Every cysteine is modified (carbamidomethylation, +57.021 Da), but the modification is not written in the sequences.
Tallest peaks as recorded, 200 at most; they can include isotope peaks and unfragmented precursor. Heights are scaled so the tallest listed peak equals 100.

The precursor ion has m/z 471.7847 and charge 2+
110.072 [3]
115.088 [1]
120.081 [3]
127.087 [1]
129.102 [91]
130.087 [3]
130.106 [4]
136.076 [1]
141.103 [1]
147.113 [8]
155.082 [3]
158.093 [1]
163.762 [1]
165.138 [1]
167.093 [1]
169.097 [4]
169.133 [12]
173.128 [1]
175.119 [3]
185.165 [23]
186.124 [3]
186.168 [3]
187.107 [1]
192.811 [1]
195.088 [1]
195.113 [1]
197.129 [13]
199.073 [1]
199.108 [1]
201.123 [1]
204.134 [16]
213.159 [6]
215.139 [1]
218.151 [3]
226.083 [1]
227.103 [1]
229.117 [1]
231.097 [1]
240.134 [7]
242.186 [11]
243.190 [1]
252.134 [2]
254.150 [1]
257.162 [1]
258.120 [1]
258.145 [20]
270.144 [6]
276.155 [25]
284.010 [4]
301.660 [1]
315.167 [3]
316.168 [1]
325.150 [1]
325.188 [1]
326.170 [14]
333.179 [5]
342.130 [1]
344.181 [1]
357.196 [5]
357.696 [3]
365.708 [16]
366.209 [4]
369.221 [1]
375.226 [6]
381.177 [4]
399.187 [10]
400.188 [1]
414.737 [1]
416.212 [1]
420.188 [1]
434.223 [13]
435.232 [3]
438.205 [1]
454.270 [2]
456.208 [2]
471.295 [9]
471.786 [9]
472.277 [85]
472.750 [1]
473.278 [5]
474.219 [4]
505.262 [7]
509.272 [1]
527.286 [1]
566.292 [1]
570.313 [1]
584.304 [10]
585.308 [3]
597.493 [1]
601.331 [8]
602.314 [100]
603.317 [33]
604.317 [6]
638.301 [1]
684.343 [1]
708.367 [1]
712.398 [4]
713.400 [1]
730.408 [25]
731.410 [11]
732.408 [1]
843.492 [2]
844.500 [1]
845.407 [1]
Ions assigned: y1-H2O (129.102); y1-NH3 (130.087); y1-H2O isotope (130.106); internal PA-CO (141.103); y1 (147.113); internal PA (169.097); a2 (185.165); y2-H2O (186.124); a2 isotope (186.168); y2-NH3 (187.107); y2 (204.134); b2 (213.159); internal TE (231.097); internal LK (242.186); internal LK isotope (243.190); internal PAT-H2O (252.134); internal PAT (270.144); y6^2+ (301.660); y3-H2O (315.167); y3-H2O isotope (316.168); y3 (333.179); y7-NH3^2+ (357.196); y7-NH3^2+ isotope (357.696); y7^2+ (365.708); y7^2+ isotope (366.209); internal PATE (399.187); internal PATE isotope (400.188); y4-H2O (416.212); y4 (434.223); internal PATEG (456.208); precursor^2+ (471.786); y5 (505.262); y6-H2O (584.304); y6-H2O isotope (585.308); y6 (602.314); y6 isotope (603.317); y6 2nd isotope (604.317); y7-H2O (712.398); y7-H2O isotope (713.400); y7 (730.408); y7 isotope (731.410); y7 2nd isotope (732.408); y8 (843.492); y8 isotope (844.500)
Leading candidate: VLKPATEGK (confidence 99%)
Formula: C42H75N11O13 | Share of listed intensity explained: 63% | Bond coverage: 8 of 8 | Stretches of unproven order: none

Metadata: Sampled organism(s): Homo sapiens. Fragmentation | HCD.